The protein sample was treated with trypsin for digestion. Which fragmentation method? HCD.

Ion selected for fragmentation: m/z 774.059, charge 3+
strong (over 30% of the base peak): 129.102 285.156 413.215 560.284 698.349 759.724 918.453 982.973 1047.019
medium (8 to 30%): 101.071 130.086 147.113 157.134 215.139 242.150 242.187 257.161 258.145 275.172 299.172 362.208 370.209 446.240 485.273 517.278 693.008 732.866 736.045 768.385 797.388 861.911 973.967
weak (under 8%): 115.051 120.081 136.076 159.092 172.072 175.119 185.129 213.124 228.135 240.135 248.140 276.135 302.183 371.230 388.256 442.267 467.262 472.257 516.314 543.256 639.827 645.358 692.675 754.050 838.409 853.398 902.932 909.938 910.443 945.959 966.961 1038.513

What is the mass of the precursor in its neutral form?
2319.155 Da. Working: subtract the proton mass 1.00728 from the m/z, then multiply by 3.

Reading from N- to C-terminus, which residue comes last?
That is lysine (K).

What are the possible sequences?
(+43.01)-AIKELEEWYARQDEQLQK (0.99)

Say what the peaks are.
129.102	y1-H2O
982.973	y15^2
698.349	y16^3
918.453	y14^2
1047.019	y16^2
257.161	y2-H2O
861.911	y13^2
147.113	y1
258.145	y2-NH3
768.385	precursor-NH3^3
736.045	y17^3
275.172	y2
797.388	y12^2
732.866	y11^2
101.071	imm Q
973.967	y15-H2O^2
485.273	b4
370.209	int(QLQ)
130.086	y1-NH3
136.076	imm Y
645.358	y5
910.443	y14-NH3^2+i
388.256	y3
966.961	b15^2
853.398	y13-NH3^2
228.135	b2
909.938	y14-NH3^2
838.409	b13^2
159.092	imm W
516.314	y4
902.932	b14^2
1038.513	y16-NH3^2
371.230	y3-NH3
115.051	b1
639.827	y10^2
467.262	b4-H2O